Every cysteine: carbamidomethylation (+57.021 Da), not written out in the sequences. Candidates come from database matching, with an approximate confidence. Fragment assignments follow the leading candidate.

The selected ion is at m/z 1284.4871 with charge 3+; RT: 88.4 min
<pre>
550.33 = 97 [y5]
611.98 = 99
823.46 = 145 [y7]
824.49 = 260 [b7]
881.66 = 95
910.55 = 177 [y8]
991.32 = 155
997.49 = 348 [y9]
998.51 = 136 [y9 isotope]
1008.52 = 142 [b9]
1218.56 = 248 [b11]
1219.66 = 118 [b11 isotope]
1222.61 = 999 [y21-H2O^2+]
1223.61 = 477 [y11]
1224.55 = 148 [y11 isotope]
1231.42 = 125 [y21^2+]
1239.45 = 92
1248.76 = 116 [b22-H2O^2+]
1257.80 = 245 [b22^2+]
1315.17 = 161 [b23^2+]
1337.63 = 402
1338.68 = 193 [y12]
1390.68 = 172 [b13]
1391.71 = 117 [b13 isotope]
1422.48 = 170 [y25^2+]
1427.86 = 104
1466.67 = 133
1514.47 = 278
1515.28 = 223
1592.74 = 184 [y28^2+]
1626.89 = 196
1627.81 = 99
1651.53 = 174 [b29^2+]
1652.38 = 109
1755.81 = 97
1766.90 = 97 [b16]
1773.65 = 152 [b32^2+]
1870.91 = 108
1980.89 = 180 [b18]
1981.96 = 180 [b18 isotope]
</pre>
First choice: DCDGGYRPSPLGDSCEDVDECEDPQ[Deamidated]SSCLGGECK
Conf.: doubtful
Next best: DCDGGYR[Deamidated]PSPLGDSCEDVDECEDPQSSCLGGECK (doubtful)

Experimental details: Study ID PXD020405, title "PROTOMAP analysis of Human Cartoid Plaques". The biological source of the sample is Homo sapiens. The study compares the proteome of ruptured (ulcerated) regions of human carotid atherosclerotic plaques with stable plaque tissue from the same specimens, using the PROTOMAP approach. Sample details: material: carotid atherosclerotic plaque tissue; clinical group: carotid atherosclerosis; method: SDS-PAGE in-gel tryptic digest, label-free LC-MS/MS; fraction: gel band 2. Proteolytic enzyme: trypsin. The data were collected using CID fragmentation. The fragment scans are low resolution (about ±0.5 m/z).